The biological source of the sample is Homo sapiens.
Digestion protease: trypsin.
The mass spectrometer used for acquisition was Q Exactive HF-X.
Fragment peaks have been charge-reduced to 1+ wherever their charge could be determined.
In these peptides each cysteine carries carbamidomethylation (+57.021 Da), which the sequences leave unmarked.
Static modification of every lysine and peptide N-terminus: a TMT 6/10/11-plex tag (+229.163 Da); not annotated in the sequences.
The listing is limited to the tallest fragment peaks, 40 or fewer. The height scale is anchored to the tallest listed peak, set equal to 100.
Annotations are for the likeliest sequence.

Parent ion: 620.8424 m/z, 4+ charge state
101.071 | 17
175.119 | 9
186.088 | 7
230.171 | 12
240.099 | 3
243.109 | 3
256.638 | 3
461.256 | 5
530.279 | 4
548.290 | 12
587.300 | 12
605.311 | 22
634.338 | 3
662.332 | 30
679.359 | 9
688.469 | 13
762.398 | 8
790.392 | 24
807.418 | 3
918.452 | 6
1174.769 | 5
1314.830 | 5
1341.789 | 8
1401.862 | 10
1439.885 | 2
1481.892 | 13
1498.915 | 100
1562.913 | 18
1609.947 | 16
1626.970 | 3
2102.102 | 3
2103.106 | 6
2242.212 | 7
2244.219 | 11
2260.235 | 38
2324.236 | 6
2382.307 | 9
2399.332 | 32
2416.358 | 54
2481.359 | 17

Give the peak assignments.
y1+ +R (175.12); y4+ +GVK (688.47); y6+ +KE (1174.77); y10+ (1562.91); b3+ +SGS (461.26); b4+ +S (548.29); b5+ +G (605.31); b6+ +G (662.33); b7+ +Q (790.39); b8+ +Q (918.45); y8-CH4SO+ (1314.83); y9-CH4SO+ (1401.86); y10-CH4SO+ (1498.92); y11-CH4SO+ (1626.97); b4-H2O+ (530.28); b5-H2O+ (587.30); a6+ (634.34); a7+ (762.40); GGQ internal (243.11); immonium Q (101.07); tag ion (230.17)

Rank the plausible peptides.
- SGSSGGQQPSGM[Oxidation]KEGVKR - secure, 99%